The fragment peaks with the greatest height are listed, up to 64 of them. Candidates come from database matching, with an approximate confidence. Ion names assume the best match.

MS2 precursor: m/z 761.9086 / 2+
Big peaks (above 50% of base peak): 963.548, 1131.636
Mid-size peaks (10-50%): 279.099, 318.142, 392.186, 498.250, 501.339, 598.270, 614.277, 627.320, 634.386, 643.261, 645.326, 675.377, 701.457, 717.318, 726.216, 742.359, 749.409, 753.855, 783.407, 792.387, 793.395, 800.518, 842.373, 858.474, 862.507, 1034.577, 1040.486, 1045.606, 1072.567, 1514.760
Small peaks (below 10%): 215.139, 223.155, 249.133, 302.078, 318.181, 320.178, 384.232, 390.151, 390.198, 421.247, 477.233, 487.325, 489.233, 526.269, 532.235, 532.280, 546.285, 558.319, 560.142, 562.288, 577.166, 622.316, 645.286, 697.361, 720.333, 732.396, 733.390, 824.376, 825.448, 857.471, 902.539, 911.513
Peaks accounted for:
- b2, 279.10
- b3, 392.19
- int(TIDF), 477.23
- y4, 487.33
- b4, 489.23
- int(PATID), 498.25
- y5, 634.39
- int(PATIDF), 645.33
- y6-NH3, 732.40
- y6, 749.41
- y7, 862.51
- y8, 963.55
- y9, 1034.58
- y10, 1131.64
Match: YDLPATIDFIVQK
Chance of being right: 0.98
PTMs: none; Formula: C72H111N15O21; Theoretical neutral mass: 1521.8079 Da; Mass error: -3.4 ppm; Backbone bonds with an ion: 8 of 12; Neutral mass: 1521.803 Da

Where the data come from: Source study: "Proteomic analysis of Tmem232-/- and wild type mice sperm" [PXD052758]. Organism of origin: Mus musculus. Conditions of this sample: material: sperm from caudal epididymis; time: 8 weeks old; multiplexed genotypes: Tmem232 knockout and wild type. Digestion of the proteins employed trypsin. Source instrument: timsTOF Pro. Charge deconvolution was applied to those fragments whose charge was readable.